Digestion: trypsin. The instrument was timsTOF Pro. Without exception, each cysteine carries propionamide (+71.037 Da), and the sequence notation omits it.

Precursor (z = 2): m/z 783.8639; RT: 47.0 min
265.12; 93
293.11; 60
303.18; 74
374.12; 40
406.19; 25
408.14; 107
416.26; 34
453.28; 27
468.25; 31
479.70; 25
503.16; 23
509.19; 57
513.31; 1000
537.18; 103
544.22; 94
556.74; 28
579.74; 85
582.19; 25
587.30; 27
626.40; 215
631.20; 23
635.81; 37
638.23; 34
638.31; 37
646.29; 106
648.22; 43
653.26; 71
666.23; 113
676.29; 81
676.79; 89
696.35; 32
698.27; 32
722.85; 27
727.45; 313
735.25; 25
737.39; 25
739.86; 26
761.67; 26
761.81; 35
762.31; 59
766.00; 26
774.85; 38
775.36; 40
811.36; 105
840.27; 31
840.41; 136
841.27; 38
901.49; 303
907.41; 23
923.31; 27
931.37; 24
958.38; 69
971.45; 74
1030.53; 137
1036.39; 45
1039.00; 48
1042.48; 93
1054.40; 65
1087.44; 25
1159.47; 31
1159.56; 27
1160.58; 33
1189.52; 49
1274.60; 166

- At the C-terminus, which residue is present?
  The residue is arginine (R).

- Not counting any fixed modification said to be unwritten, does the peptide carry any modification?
  No.

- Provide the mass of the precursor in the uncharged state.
  1565.713 Da; that is (m/z − 1.00728) times 2.

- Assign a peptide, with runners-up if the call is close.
  * YEDEECTLPIAGR 99%

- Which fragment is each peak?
  513.31 y5 | 727.45 y7 | 901.49 y8 | 626.40 y6 | 1274.60 y11 | 1030.53 y9 | 666.23 b5 | 408.14 b3 | 537.18 b4 | 265.12 a2 | 303.18 y3 | 1054.40 b8 | 293.11 b2 | 509.19 a4 | 1036.39 b8-H2O | 648.22 b5-H2O | 774.85 prec-H2O++ | 416.26 y4 | 638.23 a5 | 840.27 b6 | 923.31 b7-H2O | 503.16 EDEE internal